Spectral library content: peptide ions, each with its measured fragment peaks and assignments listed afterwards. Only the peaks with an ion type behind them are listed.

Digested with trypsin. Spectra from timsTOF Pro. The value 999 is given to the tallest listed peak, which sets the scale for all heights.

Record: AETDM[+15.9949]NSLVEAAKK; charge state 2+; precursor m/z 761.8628
[
{417.286, 57} <y(4)>,
{528.307, 16} <y(5)-H2O>,
{546.321, 80} <y(5)>,
{564.195, 21} <b(5)>,
{611.305, 81} <y(11)^2>,
{627.382, 43} <y(6)-H2O>,
{645.387, 60} <y(6)>,
{652.829, 29} <y(12)-H2O^2>,
{726.348, 26} <y(13)^2>,
{752.869, 40} <prec-H2O^2>,
{758.479, 14} <y(7)>,
{765.272, 125} <b(7)>,
{845.504, 110} <y(8)>,
{861.329, 26} <b(8)-NH3>,
{942.526, 19} <y(9)-NH3>,
{959.555, 46} <y(9)>,
{960.387, 46} <b(9)-NH3>,
{977.425, 46} <b(9)>,
{1088.586, 17} <y(10)-H2O>,
{1089.430, 19} <b(10)-NH3>,
{1106.591, 39} <y(10)>,
{1221.617, 46} <y(11)>,
{1258.659, 155} <y(12)-CH4SO>,
{1322.683, 261} <y(12)>,
{1522.735, 999} <prec>
]
Estimated confidence: high, 99%

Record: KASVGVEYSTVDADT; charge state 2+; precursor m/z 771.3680
[
{217.081, 115} <y(2)-H2O>,
{286.138, 60} <internal GVE>,
{302.096, 131} <internal DAD>,
{403.152, 191} <y(4)-H2O>,
{421.156, 188} <y(4)>,
{503.248, 189} <b(10)-NH3^2>,
{520.221, 129} <y(5)>,
{542.326, 602} <b(6)>,
{618.803, 210} <b(12)^2>,
{643.376, 87} <a(7)>,
{671.370, 322} <b(7)>,
{690.290, 78} <y(7)-H2O>,
{708.304, 61} <y(7)>,
{711.824, 135} <b(14)^2>,
{762.864, 224} <prec-NH3^2>,
{834.426, 494} <b(8)>,
{871.379, 161} <y(8)>,
{904.427, 170} <b(9)-NH3>,
{921.444, 322} <b(9)>,
{982.402, 116} <y(9)-H2O>,
{994.515, 100} <a(10)>,
{1004.492, 576} <b(10)-H2O>,
{1022.511, 483} <b(10)>,
{1103.562, 435} <b(11)-H2O>,
{1121.569, 999} <b(11)>,
{1218.576, 226} <b(12)-H2O>,
{1236.595, 328} <b(12)>,
{1307.631, 665} <b(13)>,
{1404.666, 175} <b(14)-H2O>
]
Estimated confidence: high, 99%